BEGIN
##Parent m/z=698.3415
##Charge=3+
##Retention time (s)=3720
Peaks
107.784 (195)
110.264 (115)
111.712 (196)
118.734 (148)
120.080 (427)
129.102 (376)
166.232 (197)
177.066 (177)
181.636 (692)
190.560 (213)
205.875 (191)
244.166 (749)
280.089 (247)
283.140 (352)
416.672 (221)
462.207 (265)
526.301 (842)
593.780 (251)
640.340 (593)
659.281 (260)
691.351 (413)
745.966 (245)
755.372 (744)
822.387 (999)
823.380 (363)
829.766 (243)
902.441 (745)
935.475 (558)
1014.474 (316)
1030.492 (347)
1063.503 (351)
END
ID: KTPNSYMLQQFDNPANPK
Probability: 0.99
Mods: none; Calculated monoisotopic mass: 2092.0048 Da; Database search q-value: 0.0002; Taxon: Arabidopsis thaliana; Measured neutral mass: 2092.003 Da; Order not shown by the fragments: K1-Y6, P14-N16, P17-K18
Peak annotations: 120.080 -> imm(F) | 129.102 -> y1-H2O | 244.166 -> y2 | 283.140 -> int NPA | 526.301 -> y5 | 640.340 -> y6 | 691.351 -> b6 | 755.372 -> y7 | 822.387 -> b7 | 902.441 -> y8 | 935.475 -> b8 | 1030.492 -> y9 | 1063.503 -> b9

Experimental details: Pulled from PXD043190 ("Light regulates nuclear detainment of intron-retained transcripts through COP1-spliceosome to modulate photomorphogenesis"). The analysed material came from Arabidopsis thaliana. Experimental condition: genotype: DCS3 overexpression (HA tag); treatment: immunoprecipitation bait DCS3 (HA tag). The enzyme used for digestion was trypsin. Mass spectrometer Orbitrap Fusion, fragmentation HCD.